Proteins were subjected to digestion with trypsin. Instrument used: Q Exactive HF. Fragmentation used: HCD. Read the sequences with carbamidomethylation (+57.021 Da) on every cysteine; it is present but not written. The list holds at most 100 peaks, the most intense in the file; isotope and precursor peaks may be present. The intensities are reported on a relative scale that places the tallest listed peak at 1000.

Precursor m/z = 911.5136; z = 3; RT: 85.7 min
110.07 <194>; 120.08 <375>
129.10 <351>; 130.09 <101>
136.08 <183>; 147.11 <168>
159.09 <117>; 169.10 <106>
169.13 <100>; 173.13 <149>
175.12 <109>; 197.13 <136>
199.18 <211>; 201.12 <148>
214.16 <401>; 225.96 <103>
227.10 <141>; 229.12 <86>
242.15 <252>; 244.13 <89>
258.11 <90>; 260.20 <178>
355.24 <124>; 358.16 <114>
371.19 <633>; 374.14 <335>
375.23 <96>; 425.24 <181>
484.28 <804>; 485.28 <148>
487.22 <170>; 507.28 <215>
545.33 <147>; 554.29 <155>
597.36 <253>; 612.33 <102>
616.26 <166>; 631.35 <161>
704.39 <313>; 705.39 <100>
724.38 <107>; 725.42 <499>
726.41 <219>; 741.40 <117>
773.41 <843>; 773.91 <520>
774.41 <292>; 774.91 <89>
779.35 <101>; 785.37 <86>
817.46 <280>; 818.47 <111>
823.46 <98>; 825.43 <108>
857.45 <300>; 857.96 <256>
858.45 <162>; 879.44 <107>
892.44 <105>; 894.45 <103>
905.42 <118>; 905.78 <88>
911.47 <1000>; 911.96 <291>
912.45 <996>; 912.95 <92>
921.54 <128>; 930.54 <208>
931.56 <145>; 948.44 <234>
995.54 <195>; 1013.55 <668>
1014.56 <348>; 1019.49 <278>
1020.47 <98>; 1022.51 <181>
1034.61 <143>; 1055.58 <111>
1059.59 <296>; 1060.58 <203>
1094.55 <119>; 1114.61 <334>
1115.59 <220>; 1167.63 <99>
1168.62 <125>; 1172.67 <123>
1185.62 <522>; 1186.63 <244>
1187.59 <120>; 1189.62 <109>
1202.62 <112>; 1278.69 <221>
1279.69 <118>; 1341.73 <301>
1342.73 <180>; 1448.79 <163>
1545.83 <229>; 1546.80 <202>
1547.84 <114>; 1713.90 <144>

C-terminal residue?
That is leucine or isoleucine (L/I).

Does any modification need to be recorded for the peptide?
No, nothing to report.

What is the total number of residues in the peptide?
Residues: 25.

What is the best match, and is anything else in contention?
1. LIQELQPVLDELGVATPEELGIDKL [90%]

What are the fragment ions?
- y2, 260.20
- y3, 375.23
- y5, 545.33
- y9, 1013.55
- y9++, 507.28
- y10, 1114.61
- y11, 1185.62
- y13, 1341.73
- y22++, 1189.62
- b3, 355.24
- b4, 484.28
- b5, 597.36
- b6, 725.42
- b8, 921.54
- b9, 1034.61
- b11, 1278.69
- b13, 1448.79
- b14, 1547.84
- y9-H2O, 995.54
- y11-H2O, 1167.63
- y11-NH3, 1168.62
- a2, 199.18
- int LDE, 358.16
- int IQE, 371.19
- int PVLD, 425.24
- b4 isotope, 485.28
- b6 isotope, 726.41
- y9 isotope, 1014.56
- y11 isotope, 1186.63
- b11 isotope, 1279.69
- y13 isotope, 1342.73

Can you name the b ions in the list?
b3, b4, b5, b6, b8, b9, b11, b13 and b14.

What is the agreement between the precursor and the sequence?
Computed m/z 911.5038, giving +10.8 ppm error.

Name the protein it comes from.
Poly [ADP-ribose] polymerase (SMAX5B_010083, A0A2U9BXQ4), residues 882 to 906 (shared; other genes: 1).

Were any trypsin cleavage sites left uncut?
Yes, 1; the enzyme did not cut after K24.